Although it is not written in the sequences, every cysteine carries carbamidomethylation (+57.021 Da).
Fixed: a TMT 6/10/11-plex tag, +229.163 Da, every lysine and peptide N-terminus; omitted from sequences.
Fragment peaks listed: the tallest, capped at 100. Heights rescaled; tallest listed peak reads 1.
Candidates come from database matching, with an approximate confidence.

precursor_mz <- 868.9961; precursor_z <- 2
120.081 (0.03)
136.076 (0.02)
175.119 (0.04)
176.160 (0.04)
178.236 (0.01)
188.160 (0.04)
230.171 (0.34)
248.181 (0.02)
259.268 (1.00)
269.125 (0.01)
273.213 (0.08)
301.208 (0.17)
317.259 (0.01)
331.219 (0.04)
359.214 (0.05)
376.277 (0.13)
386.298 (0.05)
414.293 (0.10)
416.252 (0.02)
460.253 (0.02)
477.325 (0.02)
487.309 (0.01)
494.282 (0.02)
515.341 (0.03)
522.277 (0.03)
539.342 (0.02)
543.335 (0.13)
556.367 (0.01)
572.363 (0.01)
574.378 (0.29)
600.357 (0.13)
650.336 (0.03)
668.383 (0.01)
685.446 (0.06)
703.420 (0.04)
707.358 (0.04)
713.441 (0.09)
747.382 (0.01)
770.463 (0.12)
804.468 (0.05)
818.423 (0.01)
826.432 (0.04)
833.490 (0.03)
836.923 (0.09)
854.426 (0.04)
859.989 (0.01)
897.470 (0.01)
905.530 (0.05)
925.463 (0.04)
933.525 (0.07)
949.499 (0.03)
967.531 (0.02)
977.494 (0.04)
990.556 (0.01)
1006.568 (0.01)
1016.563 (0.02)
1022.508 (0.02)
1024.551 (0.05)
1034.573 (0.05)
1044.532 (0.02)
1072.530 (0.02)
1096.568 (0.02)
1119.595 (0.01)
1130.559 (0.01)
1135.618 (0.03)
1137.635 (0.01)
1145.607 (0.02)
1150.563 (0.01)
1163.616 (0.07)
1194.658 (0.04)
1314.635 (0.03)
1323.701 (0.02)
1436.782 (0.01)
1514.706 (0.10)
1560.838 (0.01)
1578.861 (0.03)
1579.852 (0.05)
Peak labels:
y1 +K 376.277
y2 +T 477.325
y3 +P 574.378
y4 +E 703.420
y5 +T 804.468
y6 +Y 967.531
y7 +G 1024.551
y8 +L 1137.635
y9 +G 1194.658
y10 +E 1323.701
y11 +L 1436.782
b1 +A 301.208
b2 +L 414.293
b3 +E 543.335
b4 +G 600.357
b5 +L 713.441
b6 +G 770.463
b7 +Y 933.525
b8 +T 1034.573
b9 +E 1163.616
y3-H2O 556.367
b8-H2O 1016.563
b9-H2O 1145.607
a1 273.213
a2 386.298
a3 515.341
a4 572.363
a5 685.446
a7 905.530
a9 1135.618
precursor-H2O^2+ 859.989
immonium Y 136.076
cleaved tag 230.171
Top hit: ALEGLGYTEPTK
ID confidence: 99%
Close rivals: -
Modified residues: only the fixed ones; Precursor mass error: +0.8 ppm; Share of listed intensity explained: 52%; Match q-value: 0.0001; Taxon: Bacillus subtilis; Measured neutral mass: 1735.978 Da
Looks chimeric with: EYQGFAFGM[+15.9949]GVER, charge 2, m/z 868.42; its peaks: y1 175.119, y4 460.253, b2 522.277, b3 650.336, b4 707.358, b5 854.426, b6 925.463, b7 1072.530

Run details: Sample organism: Bacillus subtilis PY79. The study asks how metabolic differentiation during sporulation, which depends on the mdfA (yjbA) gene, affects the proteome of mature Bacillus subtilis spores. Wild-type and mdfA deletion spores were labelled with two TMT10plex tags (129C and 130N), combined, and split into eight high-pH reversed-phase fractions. Sample details: strain: PY79; material: mature spores; extract: high pH reversed-phase peptide fraction; fraction: 4. The peptides come from proteins digested with trypsin. Source instrument: Orbitrap Fusion.